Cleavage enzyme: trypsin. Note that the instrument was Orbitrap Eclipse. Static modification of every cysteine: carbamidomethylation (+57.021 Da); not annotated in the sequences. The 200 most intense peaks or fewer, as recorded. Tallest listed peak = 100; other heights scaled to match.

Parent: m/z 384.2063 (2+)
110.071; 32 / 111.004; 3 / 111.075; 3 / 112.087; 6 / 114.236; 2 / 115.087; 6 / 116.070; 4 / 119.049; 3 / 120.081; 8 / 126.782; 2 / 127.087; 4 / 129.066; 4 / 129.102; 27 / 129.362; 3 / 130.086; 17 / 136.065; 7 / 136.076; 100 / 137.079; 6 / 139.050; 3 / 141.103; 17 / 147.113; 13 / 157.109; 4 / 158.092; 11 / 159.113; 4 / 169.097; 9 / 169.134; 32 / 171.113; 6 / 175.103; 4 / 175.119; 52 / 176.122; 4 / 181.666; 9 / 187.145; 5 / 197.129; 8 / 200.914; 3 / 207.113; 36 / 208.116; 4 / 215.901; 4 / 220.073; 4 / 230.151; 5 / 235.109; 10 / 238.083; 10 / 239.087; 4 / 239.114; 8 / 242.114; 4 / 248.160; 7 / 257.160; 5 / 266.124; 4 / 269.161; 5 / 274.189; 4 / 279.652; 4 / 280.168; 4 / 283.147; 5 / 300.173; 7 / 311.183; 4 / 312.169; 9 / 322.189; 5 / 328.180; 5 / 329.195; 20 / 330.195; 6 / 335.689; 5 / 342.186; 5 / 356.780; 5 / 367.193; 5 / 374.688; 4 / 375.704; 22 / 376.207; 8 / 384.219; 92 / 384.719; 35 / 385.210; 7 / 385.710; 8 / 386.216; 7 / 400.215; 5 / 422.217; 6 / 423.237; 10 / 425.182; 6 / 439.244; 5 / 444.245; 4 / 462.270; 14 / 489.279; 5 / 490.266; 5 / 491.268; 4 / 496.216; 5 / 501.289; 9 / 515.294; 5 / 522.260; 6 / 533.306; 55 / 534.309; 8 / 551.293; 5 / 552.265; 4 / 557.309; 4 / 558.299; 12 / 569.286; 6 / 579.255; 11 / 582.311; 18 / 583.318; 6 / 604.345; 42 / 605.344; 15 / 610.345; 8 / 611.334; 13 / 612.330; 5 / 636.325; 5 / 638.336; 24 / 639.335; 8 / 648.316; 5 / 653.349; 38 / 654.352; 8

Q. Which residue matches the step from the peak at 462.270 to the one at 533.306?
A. They sit 71.036 apart, and that matches alanine (A) (residue mass 71.037).

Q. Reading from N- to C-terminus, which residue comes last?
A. Arginine, i.e. R.

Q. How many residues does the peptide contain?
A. 7 residues in total.

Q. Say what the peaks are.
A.
ion	m/z
imm. R-17	112.087
imm. Y	136.076
imm. Y iso1	137.079
y1-18	157.109
y1-17	158.092
y1	175.119
y1 iso1	176.122
a2	207.113
a2 iso1	208.116
b2	235.109
y2-17	257.160
y2	274.189
y4	462.270
y5-18	515.294
y5	533.306
y5 iso1	534.309
y6	604.345
y6 iso1	605.344

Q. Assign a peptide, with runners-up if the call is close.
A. YAASTVR (98%)

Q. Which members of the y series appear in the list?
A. y1, y2, y4, y5 and y6.

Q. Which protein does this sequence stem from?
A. Probable conserved integral membrane protein (Rv1216c, O05317), residues 133 to 139.